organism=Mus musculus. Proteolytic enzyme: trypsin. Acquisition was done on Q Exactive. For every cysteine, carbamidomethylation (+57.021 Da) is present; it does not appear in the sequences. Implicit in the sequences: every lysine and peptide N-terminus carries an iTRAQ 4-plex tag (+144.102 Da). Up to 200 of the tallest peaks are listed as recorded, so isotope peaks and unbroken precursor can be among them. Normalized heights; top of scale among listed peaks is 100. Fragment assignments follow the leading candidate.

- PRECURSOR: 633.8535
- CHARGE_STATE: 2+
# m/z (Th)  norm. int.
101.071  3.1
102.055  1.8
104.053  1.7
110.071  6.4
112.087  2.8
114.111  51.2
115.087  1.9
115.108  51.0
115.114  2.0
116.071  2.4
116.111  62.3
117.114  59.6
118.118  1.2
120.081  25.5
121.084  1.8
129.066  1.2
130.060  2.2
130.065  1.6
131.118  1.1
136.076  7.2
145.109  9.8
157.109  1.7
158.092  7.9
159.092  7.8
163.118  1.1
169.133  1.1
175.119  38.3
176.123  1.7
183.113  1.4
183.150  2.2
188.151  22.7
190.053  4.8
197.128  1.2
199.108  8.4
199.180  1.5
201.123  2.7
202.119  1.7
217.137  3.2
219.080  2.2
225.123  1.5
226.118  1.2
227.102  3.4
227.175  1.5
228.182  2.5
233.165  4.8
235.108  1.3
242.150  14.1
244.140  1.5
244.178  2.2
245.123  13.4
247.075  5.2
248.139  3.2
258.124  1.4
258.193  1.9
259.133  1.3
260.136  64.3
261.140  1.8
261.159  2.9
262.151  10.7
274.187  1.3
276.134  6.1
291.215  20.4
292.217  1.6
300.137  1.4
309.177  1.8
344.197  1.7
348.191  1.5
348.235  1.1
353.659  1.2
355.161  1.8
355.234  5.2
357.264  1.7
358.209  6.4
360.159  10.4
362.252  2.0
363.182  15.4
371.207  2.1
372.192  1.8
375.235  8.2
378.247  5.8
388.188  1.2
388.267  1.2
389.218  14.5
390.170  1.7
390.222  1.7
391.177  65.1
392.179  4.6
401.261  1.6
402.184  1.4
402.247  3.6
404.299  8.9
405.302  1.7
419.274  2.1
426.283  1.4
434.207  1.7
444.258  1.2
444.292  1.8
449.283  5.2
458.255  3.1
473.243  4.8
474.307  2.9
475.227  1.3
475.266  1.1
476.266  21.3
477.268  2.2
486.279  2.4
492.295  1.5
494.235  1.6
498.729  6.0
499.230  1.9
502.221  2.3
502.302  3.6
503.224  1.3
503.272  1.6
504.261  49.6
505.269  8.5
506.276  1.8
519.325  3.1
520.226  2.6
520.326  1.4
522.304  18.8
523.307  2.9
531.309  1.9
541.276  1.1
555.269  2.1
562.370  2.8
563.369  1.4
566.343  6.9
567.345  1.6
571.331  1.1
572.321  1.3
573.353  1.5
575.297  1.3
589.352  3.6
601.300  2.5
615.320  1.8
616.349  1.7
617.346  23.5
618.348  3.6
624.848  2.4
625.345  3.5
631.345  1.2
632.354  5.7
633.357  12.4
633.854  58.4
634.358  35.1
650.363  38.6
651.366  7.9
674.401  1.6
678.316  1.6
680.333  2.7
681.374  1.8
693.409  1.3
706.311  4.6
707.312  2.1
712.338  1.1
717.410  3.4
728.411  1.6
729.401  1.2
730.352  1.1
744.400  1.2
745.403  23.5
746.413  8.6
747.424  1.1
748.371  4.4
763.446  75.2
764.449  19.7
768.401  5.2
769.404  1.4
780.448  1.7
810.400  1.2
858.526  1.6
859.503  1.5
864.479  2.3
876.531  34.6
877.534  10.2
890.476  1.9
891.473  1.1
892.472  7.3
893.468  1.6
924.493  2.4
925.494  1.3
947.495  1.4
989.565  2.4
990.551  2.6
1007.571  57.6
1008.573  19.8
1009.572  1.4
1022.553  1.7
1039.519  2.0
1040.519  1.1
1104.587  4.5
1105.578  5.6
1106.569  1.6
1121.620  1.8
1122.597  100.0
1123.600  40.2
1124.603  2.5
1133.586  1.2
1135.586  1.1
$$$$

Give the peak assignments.
y1 = 175.119, y2 = 262.151, y3 = 375.235, y4 = 522.304, y5 = 650.363, y6 = 763.446, y7 = 876.531, y8 = 1007.571, b1 = 260.136, b2 = 391.177, b3 = 504.261, b4 = 617.346, b5 = 745.403, b6 = 892.472, y1-H2O = 157.109, y1-NH3 = 158.092, y2-H2O = 244.140, y2-NH3 = 245.123, y3-NH3 = 358.209, y7-H2O = 858.526, y7-NH3 = 859.503, y8-H2O = 989.565, y8-NH3 = 990.551, a2 = 363.182, a3 = 476.266, a4 = 589.352, a5 = 717.410, a6 = 864.479, p-H2O(2+) = 624.848, p-NH3(2+) = 625.345, p(2+) = 633.854, int IS-H2O = 183.113, int IL-CO = 199.180, int IS = 201.123, int IL = 227.175, int FI-CO = 233.165, int LQ = 242.150, int QF-CO = 248.139, int FI = 261.159, int QF = 276.134, int FIS = 348.191, int ILQ = 355.234, int LQF = 389.218, int ILQF = 502.302, Imm-Q = 101.071, Imm-M = 104.053, Imm-R-NH3 = 112.087, Imm-F = 120.081, tag ion = 145.109, reporter ion = 114.111, reporter ion = 115.108, reporter ion = 115.114, reporter ion = 116.111, reporter ion = 117.114, reporter ion isotope = 118.118, Imm-F isotope = 121.084, y1 isotope = 176.123, b1 isotope = 261.140, int LQF isotope = 390.222, b2 isotope = 392.179, a3 isotope = 477.268, b3 isotope = 505.269, b3 2nd isotope = 506.276, y4 isotope = 523.307, b4 isotope = 618.348, p(2+) isotope = 634.358, y5 isotope = 651.366, b5 isotope = 746.413, y6 isotope = 764.449, y7 isotope = 877.534, b6 isotope = 893.468, y8 isotope = 1008.573, y8 2nd isotope = 1009.572

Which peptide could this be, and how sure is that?
1. DMILQFISR - high, 99%

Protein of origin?
Dynamin-2 (Dnm2, P39054), residues 158 to 166.

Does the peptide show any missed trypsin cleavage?
The peptide contains none.